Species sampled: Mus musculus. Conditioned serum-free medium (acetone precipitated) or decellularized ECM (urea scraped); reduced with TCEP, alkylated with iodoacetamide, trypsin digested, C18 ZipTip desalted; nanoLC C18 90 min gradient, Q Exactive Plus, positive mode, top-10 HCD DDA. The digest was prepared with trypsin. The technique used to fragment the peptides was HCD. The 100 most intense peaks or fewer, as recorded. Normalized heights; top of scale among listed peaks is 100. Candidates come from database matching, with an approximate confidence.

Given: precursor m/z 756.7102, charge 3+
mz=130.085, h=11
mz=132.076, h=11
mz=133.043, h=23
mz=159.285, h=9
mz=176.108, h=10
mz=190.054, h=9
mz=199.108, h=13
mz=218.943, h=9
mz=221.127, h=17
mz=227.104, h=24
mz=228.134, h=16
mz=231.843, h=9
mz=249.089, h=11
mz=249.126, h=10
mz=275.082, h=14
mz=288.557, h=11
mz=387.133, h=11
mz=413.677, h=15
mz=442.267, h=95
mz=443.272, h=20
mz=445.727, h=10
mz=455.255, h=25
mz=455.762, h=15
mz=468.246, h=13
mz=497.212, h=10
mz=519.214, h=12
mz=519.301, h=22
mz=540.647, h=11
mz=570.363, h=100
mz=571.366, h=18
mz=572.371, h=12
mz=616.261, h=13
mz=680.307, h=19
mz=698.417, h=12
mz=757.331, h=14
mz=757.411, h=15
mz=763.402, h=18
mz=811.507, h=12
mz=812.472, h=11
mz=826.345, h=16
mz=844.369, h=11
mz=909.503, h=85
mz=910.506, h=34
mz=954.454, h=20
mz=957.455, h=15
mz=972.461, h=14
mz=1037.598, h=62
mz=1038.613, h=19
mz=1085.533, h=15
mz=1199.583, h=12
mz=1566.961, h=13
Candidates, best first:
#1 FTTM[+15.9949]M[+15.9949]VTLNC[+57.0215]PELQPPTKK: secure
Mods: oxidation on M4, oxidation on M5 and carbamidomethylation on C10
Mass error: +3.9 ppm
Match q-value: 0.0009
From protein: Gremlin-1 (Grem1, O70326)
Protein positions: 149-167
Taxon: Mus musculus
Observed mass: 2267.109 Da
Order not shown by the fragments: F1-T2, T3-M4, M5-V6, N9-C10, P11-E12, P15-K19
Fragment matches:
- y1-NH3+, 130.085
- Imm-C(cam), 133.043
- a2+, 221.127
- b2+, 249.126
- C[+57.0215]PE internal, 387.133
- PELQ internal, 468.246
- b4+, 497.212
- y9++, 519.301
- y5+, 570.363
- y5+ iso1, 571.366
- y5+ iso2, 572.371
- y6+, 698.417
- y13++, 763.402
- y7+, 811.507
- b7-H2O+, 826.345
- b7+, 844.369
- b8+, 957.455
- y9+, 1037.598